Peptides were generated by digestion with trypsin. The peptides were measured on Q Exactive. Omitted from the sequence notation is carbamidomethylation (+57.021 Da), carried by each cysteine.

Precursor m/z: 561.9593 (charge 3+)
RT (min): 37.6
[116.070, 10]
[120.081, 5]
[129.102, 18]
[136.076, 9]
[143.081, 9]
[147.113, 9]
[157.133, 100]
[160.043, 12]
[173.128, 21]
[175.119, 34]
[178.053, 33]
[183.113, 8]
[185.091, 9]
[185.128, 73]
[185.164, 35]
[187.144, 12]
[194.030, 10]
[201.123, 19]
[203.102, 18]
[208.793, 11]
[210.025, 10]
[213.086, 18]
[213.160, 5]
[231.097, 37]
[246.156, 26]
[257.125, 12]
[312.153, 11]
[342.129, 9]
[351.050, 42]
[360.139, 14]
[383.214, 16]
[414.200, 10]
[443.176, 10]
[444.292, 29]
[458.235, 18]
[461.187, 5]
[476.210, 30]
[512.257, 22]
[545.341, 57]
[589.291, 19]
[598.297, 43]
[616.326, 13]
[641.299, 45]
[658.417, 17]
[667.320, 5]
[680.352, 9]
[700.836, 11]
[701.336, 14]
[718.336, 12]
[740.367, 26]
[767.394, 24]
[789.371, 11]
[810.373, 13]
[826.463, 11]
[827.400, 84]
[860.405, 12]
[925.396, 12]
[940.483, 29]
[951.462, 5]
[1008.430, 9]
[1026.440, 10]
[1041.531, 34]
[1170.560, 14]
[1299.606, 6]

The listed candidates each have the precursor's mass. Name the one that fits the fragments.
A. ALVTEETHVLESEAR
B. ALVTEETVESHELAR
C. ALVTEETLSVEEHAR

Answer: C

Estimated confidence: very strong
Peak assignments:
a2: 157.133
int(VT-CO): 173.128
y1: 175.119
int(VT-H2O): 183.113
b2: 185.128
int(LV-CO): 185.164
int(VT): 201.123
int(TE-CO): 203.102
int(TE-H2O): 213.086
int(LV): 213.160
int(TE): 231.097
y2: 246.156
int(TEE-H2O): 342.129
int(TEE): 360.139
y3: 383.214
y7++: 414.200
int(TEET): 461.187
y4: 512.257
y5: 641.299
y12++: 700.836
y12++ isotope: 701.336
y6: 740.367
y7-NH3: 810.373
y7: 827.400
y8: 940.483
y9: 1041.531
y11: 1299.606
Likely co-fragmented peptide: KAESVTPLAAELGEDR (3+, m/z 562.63): y4 476.210, y5 589.291, b6 616.326, y6 718.336, y7 789.371, b8 826.463, y8 860.405